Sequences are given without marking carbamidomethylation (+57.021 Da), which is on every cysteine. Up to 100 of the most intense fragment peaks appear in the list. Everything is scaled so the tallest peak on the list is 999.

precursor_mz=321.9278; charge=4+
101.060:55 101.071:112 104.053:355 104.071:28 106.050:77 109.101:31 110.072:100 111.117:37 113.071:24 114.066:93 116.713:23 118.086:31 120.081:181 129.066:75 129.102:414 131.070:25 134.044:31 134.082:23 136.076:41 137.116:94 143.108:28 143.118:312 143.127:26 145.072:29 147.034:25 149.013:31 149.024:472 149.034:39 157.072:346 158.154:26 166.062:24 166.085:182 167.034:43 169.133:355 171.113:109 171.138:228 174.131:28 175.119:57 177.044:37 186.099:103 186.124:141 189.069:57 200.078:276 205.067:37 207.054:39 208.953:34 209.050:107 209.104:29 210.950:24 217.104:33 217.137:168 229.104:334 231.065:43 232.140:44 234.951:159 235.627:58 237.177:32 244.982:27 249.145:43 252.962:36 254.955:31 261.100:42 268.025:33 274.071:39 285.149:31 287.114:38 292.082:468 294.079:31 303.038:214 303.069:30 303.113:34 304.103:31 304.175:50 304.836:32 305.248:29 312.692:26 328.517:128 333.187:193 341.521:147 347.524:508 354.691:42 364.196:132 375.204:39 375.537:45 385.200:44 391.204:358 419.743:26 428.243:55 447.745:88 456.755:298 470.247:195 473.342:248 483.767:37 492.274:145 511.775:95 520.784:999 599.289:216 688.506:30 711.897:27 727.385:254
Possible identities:
* LMGAGKKEHTGR, probability 99%
Modifications: none; Share of listed intensity explained: 39%; Residues the ladder does not order: none
Annotation: 175.119 y1 | 232.140 y2 | 333.187 y3 | 470.247 y4 | 235.627 y4²⁺ | 599.289 y5 | 727.385 y6 | 364.196 y6²⁺ | 428.243 y7²⁺ | 456.755 y8²⁺ | 304.836 y8³⁺ | 492.274 y9²⁺ | 328.517 y9³⁺ | 520.784 y10²⁺ | 347.524 y10³⁺ | 391.204 y11³⁺ | 447.745 y8-H2O²⁺ | 511.775 y10-H2O²⁺ | 217.137 a2 | 104.053 Imm-M | 110.072 Imm-H

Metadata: Source organism: Homo sapiens. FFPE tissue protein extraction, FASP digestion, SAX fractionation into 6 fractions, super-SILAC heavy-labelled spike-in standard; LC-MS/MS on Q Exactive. Conditions of this sample: material: prostate tissue, FFPE radical prostatectomy; extract: whole cell protein extract, FASP digest; method: super-SILAC spike-in, SAX fractionation, Q Exactive. Proteolysis was carried out with trypsin. Precursors were fragmented using HCD.